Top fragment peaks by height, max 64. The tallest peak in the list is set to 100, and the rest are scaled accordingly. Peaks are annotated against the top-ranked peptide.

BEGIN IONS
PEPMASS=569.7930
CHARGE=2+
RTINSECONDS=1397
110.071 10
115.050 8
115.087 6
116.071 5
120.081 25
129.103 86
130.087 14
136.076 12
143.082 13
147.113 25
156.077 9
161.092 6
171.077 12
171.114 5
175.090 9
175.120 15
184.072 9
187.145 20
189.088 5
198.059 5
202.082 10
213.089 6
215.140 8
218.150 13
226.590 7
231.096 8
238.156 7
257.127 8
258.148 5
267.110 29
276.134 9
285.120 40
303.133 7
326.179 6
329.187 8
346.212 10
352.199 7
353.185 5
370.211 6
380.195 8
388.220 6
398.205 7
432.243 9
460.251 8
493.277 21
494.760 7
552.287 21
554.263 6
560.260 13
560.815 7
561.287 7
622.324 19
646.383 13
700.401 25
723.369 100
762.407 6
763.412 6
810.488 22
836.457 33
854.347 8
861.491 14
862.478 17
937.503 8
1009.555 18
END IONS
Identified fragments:
- y1+ +K, 147.11
- y2+ +A, 218.15
- y3+ +Q, 346.21
- y4+ +F, 493.28
- y5+ +E, 622.32
- y6+ +T, 723.37
- y7+ +I, 836.46
- y8+ +T, 937.50
- b2+ +GG, 115.05
- b3+ +S, 202.08
- b4+ +T, 303.13
- y1-H2O+, 129.10
- y1-NH3+, 130.09
- y3-NH3+, 329.19
- y6-H2O++, 353.19
- y8-H2O++, 460.25
- b3-H2O+, 184.07
- b4-H2O+, 285.12
- b5-H2O+, 398.21
- p-NH3++, 561.29
- internal ST-CO, 161.09
- internal ST-H2O, 171.08
- internal TI-CO, 187.15
- internal ST, 189.09
- internal TE-H2O, 213.09
- internal TI, 215.14
- internal TE, 231.10
- internal FQ, 276.13
- Imm-F, 120.08
Leading candidate: GGSTITEFQAK (secure, 99%)
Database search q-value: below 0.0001
Observed mass: 1137.571 Da
Residues whose order the peaks leave open: none

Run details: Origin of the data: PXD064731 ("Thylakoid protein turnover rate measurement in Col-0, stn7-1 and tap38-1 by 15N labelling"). Sample species: Arabidopsis thaliana. Thylakoid proteins reduced (TCEP), alkylated (iodoacetamide), trypsin in-solution digest, C18 desalting; nano-LC (Ultimate 3000, PepMap C18) on Orbitrap Exploris 240 with a long acetonitrile gradient; 15N metabolic labelling for turnover. The digesting enzyme was trypsin. Instrument: Orbitrap Exploris 240; fragmentation: HCD.